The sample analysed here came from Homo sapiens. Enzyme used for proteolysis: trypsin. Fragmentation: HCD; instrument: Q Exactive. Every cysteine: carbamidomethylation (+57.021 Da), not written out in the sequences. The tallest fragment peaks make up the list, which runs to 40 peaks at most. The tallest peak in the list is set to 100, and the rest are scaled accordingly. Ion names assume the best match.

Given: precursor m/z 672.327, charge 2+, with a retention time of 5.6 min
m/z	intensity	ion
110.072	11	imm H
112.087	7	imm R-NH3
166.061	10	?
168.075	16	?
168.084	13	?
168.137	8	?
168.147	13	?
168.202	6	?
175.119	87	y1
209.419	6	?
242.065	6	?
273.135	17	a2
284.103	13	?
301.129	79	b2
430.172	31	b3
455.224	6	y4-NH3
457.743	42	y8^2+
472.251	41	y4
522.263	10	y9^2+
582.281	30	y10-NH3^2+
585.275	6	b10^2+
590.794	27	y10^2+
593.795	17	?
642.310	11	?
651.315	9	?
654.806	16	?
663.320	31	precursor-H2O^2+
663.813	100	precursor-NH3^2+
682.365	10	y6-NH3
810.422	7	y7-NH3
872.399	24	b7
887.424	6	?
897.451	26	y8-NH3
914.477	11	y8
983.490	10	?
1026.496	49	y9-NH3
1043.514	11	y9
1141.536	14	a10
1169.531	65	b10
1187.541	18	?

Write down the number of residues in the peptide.
The peptide is 11 residues long.

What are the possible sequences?
YHESQARPAER
Confidence: 0.99
Runners-up: nothing close

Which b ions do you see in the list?
b2, b3, b7 and b10.